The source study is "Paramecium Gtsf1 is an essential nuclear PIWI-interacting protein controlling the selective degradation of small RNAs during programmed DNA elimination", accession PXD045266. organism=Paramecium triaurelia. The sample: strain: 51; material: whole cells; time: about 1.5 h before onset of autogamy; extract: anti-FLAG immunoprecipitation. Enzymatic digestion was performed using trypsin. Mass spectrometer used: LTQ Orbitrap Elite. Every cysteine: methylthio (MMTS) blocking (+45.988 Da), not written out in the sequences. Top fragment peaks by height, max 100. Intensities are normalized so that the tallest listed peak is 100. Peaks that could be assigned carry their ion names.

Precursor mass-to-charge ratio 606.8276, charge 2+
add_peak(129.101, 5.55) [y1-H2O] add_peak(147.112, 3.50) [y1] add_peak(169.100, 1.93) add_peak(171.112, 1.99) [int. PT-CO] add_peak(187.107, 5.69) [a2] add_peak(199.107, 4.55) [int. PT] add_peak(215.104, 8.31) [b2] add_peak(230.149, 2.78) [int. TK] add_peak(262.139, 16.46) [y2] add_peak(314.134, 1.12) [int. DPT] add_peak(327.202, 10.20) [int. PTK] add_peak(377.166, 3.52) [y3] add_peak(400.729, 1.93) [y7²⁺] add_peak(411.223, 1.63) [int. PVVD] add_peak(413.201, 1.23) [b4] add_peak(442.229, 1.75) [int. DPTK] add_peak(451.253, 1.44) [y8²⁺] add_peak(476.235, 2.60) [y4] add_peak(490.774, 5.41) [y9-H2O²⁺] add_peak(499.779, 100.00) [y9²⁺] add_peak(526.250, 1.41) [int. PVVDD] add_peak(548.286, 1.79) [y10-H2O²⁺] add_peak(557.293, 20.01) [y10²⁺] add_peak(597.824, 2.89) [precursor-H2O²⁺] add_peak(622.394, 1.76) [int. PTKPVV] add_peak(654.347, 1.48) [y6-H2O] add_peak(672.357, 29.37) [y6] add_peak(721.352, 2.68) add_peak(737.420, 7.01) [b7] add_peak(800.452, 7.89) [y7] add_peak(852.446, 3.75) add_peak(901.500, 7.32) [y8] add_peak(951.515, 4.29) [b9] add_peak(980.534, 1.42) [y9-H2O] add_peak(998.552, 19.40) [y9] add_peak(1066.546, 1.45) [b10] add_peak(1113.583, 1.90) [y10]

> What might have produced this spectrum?
VDPTKPVVDDK
Confidence in the match: 99%
Could also be: none close

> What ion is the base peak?
It is y9²⁺ at m/z 499.779: the last 9 residues (PTKPVVDDK), charge 2+.